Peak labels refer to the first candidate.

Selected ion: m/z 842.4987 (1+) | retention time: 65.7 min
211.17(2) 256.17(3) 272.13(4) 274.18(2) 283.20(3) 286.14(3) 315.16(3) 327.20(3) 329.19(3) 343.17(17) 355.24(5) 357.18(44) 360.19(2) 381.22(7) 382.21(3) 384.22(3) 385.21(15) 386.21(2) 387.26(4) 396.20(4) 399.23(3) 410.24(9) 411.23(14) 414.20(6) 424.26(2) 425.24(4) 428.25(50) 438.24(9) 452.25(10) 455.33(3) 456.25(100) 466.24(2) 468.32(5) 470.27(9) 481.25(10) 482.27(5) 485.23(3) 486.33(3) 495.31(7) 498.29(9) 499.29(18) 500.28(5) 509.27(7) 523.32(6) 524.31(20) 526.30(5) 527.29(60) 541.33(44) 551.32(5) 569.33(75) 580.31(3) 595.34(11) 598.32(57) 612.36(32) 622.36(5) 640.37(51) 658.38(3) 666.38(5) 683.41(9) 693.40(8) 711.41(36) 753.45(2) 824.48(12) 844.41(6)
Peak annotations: 256.17 is y(3)-H2O; 272.13 is int(GDV); 274.18 is y(3); 286.14 is int(LGD); 355.24 is int(VIAA); 357.18 is b(4); 385.21 is int(LGDV); 387.26 is y(4); 399.23 is int(DVIA); 428.25 is a(5); 438.24 is b(5)-H2O; 456.25 is b(5); 486.33 is y(5); 541.33 is a(6); 551.32 is b(6)-H2O; 569.33 is b(6); 622.36 is b(7)-H2O; 640.37 is b(7); 658.38 is y(7); 683.41 is a(8); 693.40 is b(8)-H2O; 711.41 is b(8); 753.45 is y(8)-H2O; 824.48 is precursor-H2O
ID: ALGDVIAAL
Confidence in the match: probable
Close rivals: GIADVLAAL - unlikely
More than one peptide fits the precursor and some of the fragments.
Modified residues: none
Formula: C38H67N9O12
Error: +0.6 ppm
Intensity explained: 56%
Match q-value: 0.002
Protein match: Kinesin-like protein KIFC3 (KIFC3, Q9BVG8)
Residues: 703-711
Organism: Homo sapiens
Residues the ladder does not order: A1-L2, G3-D4

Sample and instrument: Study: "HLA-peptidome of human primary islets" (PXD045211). This sample is of Homo sapiens origin. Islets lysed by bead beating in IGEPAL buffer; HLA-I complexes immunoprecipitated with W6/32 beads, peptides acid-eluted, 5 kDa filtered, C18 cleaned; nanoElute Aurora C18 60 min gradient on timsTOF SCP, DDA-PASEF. Conditions of this sample: material: pancreatic islets; clinical group: non-diabetic donor; treatment: none (untreated); extract: HLA class I-bound peptides (W6/32 immunoprecipitation). Which protease was used? None; the peptides were measured undigested. For these measurements the instrument was timsTOF SCP.